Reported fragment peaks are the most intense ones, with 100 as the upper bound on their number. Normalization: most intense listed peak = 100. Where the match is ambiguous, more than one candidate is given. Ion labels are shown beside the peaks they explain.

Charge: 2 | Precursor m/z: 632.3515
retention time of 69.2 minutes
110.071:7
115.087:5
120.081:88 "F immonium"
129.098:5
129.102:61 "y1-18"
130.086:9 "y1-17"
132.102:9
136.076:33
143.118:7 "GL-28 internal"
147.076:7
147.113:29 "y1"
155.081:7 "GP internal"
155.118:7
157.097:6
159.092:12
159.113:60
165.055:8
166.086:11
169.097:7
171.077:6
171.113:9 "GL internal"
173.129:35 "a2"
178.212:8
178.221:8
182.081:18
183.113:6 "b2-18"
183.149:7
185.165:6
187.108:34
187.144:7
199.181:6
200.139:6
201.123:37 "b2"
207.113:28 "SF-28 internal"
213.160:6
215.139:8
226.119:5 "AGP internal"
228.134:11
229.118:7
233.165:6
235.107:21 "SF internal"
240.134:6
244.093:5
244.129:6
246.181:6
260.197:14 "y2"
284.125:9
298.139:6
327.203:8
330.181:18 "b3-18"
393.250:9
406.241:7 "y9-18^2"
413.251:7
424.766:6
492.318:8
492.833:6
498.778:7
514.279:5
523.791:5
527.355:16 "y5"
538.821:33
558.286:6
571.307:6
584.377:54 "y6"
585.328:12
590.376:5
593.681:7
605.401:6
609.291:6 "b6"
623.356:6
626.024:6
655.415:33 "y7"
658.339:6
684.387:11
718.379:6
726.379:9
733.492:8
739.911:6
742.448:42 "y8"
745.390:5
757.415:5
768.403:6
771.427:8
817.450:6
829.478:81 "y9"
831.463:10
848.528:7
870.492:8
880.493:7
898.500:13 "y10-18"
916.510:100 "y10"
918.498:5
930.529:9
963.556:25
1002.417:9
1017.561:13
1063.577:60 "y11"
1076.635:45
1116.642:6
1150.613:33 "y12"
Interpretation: LSFSSSAGPGLLK
P(correct): 99%
Competing matches: none
Mods: none | Chemical formula: C57H94N14O18 | Mass error: +1.1 ppm | Intensity explained: 53% | Backbone bonds with an ion: 10 of 12 | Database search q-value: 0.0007 | Observed mass: 1262.688 Da | Residues the ladder does not order: P9-L11

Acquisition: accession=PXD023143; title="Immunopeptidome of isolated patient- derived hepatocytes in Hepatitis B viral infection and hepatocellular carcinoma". The sample analysed here came from Homo sapiens. Experimental condition: extract: HLA-I bound peptides (immunoprecipitation). Was there a digestion step? No, the peptides were measured without protease treatment. The instrument in this experiment was Orbitrap Fusion Lumos; ions were fragmented by HCD.